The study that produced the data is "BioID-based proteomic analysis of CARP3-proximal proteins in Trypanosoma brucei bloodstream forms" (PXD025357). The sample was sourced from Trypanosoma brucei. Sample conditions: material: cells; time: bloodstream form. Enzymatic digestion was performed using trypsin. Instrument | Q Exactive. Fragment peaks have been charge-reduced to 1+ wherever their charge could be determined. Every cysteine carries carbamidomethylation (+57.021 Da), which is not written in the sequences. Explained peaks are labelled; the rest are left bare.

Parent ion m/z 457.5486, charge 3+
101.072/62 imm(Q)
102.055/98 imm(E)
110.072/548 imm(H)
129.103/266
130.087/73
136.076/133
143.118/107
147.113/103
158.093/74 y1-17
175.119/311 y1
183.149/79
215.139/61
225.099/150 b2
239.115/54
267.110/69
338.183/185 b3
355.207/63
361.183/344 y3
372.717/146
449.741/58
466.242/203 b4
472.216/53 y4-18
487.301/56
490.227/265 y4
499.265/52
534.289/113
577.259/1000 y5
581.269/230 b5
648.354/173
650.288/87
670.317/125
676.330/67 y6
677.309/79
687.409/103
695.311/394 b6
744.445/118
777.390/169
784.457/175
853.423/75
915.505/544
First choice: HSIQDNVSEGER (0.99)
Modified residues: none; Chemical formula: C54H87N19O23; Monoisotopic mass: 1369.6222 Da; Mass error: +1.3 ppm; Bonds covered: 9 of 11; Organism: Trypanosoma brucei; Order taken from the database: H1-S2, G10-E11